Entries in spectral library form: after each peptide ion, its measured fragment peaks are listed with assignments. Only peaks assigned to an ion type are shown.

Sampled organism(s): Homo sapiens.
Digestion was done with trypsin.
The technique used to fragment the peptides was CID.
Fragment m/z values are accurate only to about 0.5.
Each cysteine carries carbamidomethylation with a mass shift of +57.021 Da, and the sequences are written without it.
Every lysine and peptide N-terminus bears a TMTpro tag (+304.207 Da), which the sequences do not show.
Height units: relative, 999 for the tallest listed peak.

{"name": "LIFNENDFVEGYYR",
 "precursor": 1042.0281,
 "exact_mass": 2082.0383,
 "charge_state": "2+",
 "peaks": [[418.38, 605, "b1"], [531.53, 288, "b2"], [558.35, 376, "y4"], [904.57, 243, "b5-NH3"], [921.84, 286, "b5"], [933.65, 999, "y7"], [1033.42, 274, "parent-H2O++"], [1150.90, 789, "b7"], [1162.89, 503, "y9"], [1396.85, 333, "b9"], [1406.00, 382, "y11"], [1526.13, 317, "b10"], [1552.98, 522, "y12"], [1666.06, 721, "y13"]]}
ID confidence: 99%

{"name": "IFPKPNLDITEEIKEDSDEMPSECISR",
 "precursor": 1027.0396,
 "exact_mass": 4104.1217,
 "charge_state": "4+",
 "peaks": [[418.41, 241, "b1"], [535.41, 104, "y4"], [565.49, 198, "b2"], [767.78, 540, "b8++"], [824.28, 90, "b9++"], [848.56, 383, "y7"], [849.47, 154, "y7 isotope"], [851.57, 172, "b14+++"], [894.56, 284, "b15+++"], [932.85, 999, "b16+++"], [972.49, 87, "y22+++"], [979.80, 299, "y8"], [980.67, 101, "y8 isotope"], [994.19, 238, "y14++"], [1000.26, 738, "b18+++"], [1003.68, 188, "b12++"], [1043.39, 330, "b19+++"], [1050.84, 139, "y15++"], [1060.44, 105, "b13++"], [1086.97, 455, "b20+++"], [1108.72, 463, "y9"], [1109.70, 204, "y9 isotope"], [1179.86, 90, "y17++"], [1181.36, 517, "y25+++"], [1230.55, 716, "y18++"], [1305.91, 104, "b6"], [1310.92, 776, "y11"], [1311.96, 489, "y11 isotope"], [1425.88, 138, "y12"]]}
ID confidence: 99%